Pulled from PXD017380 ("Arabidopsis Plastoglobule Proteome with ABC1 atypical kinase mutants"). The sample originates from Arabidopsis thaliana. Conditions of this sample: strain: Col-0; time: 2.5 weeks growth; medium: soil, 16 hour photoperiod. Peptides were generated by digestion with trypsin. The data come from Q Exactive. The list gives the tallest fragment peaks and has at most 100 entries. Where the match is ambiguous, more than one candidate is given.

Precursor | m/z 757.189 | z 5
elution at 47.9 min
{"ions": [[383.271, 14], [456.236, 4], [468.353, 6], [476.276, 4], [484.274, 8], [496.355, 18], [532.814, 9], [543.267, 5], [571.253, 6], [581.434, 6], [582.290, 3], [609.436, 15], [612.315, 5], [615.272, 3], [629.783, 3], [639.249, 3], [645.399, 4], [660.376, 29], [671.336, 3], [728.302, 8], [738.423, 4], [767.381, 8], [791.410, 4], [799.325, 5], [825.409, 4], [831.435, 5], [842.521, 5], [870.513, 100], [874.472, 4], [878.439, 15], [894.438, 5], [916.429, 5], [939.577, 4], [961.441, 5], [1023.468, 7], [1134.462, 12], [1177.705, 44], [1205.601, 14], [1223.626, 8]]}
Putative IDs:
1) KPTVYAPLPPLPAEWSPFTLASDDGGAATAAGDLVSGAA (confidence 0.60)
What each peak is: 532.814 b10(2+), 571.253 internal PAEWS, 660.376 b6, 671.336 y8-H2O, 842.521 a8, 870.513 b8, 874.472 b16(2+), 1177.705 b11